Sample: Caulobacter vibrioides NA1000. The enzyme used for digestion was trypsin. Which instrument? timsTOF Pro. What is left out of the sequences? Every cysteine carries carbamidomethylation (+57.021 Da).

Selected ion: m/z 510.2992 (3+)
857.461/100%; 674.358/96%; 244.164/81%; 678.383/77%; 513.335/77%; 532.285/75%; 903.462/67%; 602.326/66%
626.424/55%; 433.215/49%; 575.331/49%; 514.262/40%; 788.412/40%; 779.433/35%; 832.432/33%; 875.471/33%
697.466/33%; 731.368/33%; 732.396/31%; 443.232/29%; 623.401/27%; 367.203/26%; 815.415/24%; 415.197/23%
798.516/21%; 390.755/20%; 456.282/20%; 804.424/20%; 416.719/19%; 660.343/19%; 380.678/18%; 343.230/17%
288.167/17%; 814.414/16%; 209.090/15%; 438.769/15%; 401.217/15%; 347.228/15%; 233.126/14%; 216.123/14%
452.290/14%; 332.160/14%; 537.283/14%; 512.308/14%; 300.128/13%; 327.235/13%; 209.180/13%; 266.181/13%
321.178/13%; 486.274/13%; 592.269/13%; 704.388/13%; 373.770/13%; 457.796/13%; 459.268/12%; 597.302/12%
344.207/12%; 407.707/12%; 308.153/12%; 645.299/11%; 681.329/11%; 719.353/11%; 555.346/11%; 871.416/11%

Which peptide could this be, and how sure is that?
LRDFAAGTAIGIVPK
P(correct): 0.99

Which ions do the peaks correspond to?
mz,ion
674.358,b6
244.164,y2
513.335,y5
532.285,b4
903.462,b9
626.424,y6
832.432,b8
875.471,a9
697.466,y7
731.368,b7
443.232,b9-H2O++
367.203,b3-H2O
815.415,b8-NH3
798.516,y8
390.755,y8-H2O++
416.719,b8++
343.230,y3
814.414,b8-H2O
537.283,b11++
407.707,b8-H2O++

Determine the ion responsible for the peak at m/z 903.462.
It is b9 at m/z 903.462: the first 9 residues (LRDFAAGTA), charge 1+.